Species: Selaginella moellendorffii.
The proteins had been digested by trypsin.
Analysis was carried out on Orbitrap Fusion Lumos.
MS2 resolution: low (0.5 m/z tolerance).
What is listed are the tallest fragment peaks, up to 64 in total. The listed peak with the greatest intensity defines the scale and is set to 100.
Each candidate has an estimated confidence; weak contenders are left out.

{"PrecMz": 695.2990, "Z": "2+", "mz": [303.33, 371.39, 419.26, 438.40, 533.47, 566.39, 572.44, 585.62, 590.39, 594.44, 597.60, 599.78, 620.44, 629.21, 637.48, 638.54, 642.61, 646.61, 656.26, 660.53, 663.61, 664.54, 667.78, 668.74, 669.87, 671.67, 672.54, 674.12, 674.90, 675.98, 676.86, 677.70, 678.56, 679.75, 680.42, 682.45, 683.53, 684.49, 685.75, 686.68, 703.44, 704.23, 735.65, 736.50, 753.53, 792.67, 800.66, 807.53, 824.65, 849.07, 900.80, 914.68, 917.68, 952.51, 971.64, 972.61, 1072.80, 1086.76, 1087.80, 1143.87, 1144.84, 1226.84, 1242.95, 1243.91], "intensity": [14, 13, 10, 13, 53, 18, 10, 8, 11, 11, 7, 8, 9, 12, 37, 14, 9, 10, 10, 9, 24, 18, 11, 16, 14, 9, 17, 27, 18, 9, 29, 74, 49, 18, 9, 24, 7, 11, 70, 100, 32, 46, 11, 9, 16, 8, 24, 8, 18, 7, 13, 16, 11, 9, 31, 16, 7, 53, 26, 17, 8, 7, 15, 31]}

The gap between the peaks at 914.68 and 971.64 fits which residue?
Observed difference: 56.96. Matching residue: glycine (G). Residue mass: 57.02.

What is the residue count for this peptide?
12 residues.

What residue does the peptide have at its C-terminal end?
Lysine (K).

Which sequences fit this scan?
DSDTGNYAQQYK 99%

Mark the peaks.
686.68: precursor-H2O++
637.48: y5
1243.91: b11
971.64: y8
800.66: y6
824.65: b8
566.39: y4
972.61: y8 iso1
753.53: b7
914.68: y7
638.54: y5 iso1
438.40: y3
590.39: b6
594.44: y10++
572.44: b6-H2O
419.26: b4
620.44: y5-NH3
952.51: b9
807.53: b8-NH3
1072.80: y9
1226.84: b11-NH3

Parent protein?
PI31 proteasome regulator N-terminal domain-containing protein (SELMODRAFT_411372, D8RHF4), residues 121 to 132.